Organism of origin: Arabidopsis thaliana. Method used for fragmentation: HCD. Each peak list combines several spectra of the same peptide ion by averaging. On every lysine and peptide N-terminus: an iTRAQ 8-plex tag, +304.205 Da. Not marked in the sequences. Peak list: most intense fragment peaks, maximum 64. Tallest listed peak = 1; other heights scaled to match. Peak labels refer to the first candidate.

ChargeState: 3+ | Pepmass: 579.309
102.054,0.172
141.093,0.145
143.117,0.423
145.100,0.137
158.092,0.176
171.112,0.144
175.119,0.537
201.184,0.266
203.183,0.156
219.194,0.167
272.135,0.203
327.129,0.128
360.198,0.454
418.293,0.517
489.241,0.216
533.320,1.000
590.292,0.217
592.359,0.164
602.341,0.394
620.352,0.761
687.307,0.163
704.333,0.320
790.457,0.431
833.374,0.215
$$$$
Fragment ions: 102.05 imm. E, 143.12 int IG-CO, 158.09 y1-NH3, 171.11 int IG, 175.12 y1, 272.14 y2-NH3, 360.20 y3, 418.29 b1, 489.24 y4, 533.32 b2, 590.29 y5, 592.36 a3, 602.34 b3-H2O, 620.35 b3, 687.31 y6-NH3, 704.33 y6, 790.46 b5, 833.37 y7
Assignment: LDSIGLENTEANR
Confidence in the match: 0.99
Mods: only the fixed ones
Chemical formula: C65[13C]7H122N21[15N]O27
Monoisotopic mass: 1734.9055 Da
Matched intensity: 87%
Organism: Arabidopsis thaliana